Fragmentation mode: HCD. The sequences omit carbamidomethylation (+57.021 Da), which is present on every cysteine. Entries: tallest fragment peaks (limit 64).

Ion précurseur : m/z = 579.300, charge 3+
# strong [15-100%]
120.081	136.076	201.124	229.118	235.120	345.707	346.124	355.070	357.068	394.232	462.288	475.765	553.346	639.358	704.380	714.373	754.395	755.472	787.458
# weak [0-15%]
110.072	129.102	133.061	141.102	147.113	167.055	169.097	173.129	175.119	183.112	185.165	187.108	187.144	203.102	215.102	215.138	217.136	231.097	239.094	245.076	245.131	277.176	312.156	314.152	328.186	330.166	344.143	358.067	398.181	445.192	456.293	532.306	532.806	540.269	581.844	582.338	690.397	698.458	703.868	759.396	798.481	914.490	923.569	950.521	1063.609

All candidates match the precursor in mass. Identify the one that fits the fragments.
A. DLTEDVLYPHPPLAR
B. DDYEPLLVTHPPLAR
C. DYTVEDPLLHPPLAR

The answer is A.

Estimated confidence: very strong, 99%
Peak assignments: a(2) = 201.12 | y(7) = 787.46 | y(5) = 553.35 | b(2) = 229.12 | y(7)^2 = 394.23 | y(13)^2 = 754.40 | int(TED) = 346.12 | int(PH) = 235.12 | y(6)^2 = 345.71 | imm. Y = 136.08 | y(11)^2 = 639.36 | y(8)^2 = 475.77 | y(8) = 950.52 | y(12)^2 = 703.87 | y(10)^2 = 581.84 | y(9)^2 isotope = 532.81 | y(9)^2 = 532.31 | int(DVL) = 328.19 | int(TEDV) = 445.19 | y(1) = 175.12 | int(LT-CO) = 187.14 | y(6) = 690.40 | y(5)^2 = 277.18 | b(3) = 330.17 | int(DV) = 215.10 | imm. H = 110.07 | y(4) = 456.29 | int(EDV) = 344.14 | int(TE) = 231.10 | b(3)-H2O = 312.16 | int(TE-CO) = 203.10 | y(9) = 1063.61 | int(DV-CO) = 187.11 | int(LT) = 215.14 | int(YPH) = 398.18 | int(ED) = 245.08